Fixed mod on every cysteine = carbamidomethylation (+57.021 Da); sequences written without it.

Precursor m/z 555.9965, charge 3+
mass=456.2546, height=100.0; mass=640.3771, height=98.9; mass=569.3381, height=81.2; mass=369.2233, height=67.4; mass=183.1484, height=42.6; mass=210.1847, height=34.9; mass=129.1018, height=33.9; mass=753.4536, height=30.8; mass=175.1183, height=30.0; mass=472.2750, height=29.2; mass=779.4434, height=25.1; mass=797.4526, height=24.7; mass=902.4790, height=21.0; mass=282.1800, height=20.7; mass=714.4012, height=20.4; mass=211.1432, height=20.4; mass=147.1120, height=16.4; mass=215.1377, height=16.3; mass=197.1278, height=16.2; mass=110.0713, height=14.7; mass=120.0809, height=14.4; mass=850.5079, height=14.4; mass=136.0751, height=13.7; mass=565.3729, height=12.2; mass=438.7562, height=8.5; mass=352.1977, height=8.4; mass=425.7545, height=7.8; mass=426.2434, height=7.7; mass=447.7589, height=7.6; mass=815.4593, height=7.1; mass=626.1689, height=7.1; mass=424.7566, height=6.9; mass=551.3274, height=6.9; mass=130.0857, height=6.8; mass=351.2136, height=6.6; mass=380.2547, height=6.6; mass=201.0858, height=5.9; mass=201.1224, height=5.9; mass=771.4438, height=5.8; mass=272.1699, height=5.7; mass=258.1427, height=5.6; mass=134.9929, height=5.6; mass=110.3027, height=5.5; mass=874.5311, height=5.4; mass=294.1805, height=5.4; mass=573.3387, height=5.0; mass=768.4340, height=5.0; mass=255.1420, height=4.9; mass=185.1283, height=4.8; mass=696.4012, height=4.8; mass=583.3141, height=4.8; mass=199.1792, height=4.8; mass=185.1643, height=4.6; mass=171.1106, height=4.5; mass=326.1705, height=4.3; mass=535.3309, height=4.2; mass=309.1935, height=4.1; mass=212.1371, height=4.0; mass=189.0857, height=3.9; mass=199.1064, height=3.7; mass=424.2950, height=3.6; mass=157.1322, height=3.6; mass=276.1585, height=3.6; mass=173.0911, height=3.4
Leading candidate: KSRVLMTPLALSPPR (99%)
Chemical formula: C74H132N22O19S
Mass error: -5.0 ppm
Explained intensity: 55%
Ions assigned: 157.1322: int LA-CO, 175.1183: y1, 183.1484: int PL-CO, 185.1283: int LA, 199.1064: b2-NH3, 201.1224: int LS, 211.1432: int PL, 255.1420: y2-NH3, 272.1699: y2, 282.1800: int PLA, 351.2136: y3-H2O, 352.1977: y3-NH3, 369.2233: y3, 425.7545: y8++, 456.2546: y4, 551.3274: y5-H2O, 569.3381: y5, 640.3771: y6, 753.4536: y7, 850.5079: y8

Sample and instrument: Biological source: Homo sapiens. Fragmentation used: HCD.